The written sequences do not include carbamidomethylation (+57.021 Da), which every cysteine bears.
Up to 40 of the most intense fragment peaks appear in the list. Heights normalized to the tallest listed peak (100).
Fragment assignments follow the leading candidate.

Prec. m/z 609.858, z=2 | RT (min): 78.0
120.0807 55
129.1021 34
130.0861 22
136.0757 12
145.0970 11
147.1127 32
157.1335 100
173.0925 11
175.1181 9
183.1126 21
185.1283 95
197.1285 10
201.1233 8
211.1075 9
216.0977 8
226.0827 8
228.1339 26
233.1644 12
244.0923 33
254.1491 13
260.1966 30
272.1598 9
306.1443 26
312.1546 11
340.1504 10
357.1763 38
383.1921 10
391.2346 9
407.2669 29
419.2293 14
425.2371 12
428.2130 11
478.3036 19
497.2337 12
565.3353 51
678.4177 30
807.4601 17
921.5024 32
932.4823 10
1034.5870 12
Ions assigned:
120.0807: imm. F
129.1021: y1-H2O
130.0861: y1-NH3
147.1127: y1
157.1335: a2
183.1126: int(IS-H2O)
185.1283: b2
201.1233: int(IS)
216.0977: int(NE-CO)
226.0827: int(NE-H2O)
228.1339: int(LN)
244.0923: int(NE)
254.1491: int(ISA-H2O)
260.1966: y2
272.1598: int(ISA)
306.1443: int(SAF)
357.1763: int(LNE)
407.2669: y3
419.2293: int(ISAF)
428.2130: int(ALNE)
478.3036: y4
565.3353: y5
678.4177: y6
807.4601: y7
921.5024: y8
1034.5870: y9
Plausible peptides:
1. IALNEISAFLK (0.99)
PTMs: none; Chemical formula: C57H95N13O16; Intensity explained: 84%; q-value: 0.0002; Species: Treponema denticola; Precursor neutral mass: 1217.701 Da; Order not fixed by the main ion series: I1-A2

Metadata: Sample origin: Treponema denticola ATCC 35405. The sample: strain: ATCC 35405. The proteins had been digested by trypsin. Spectra from Q Exactive.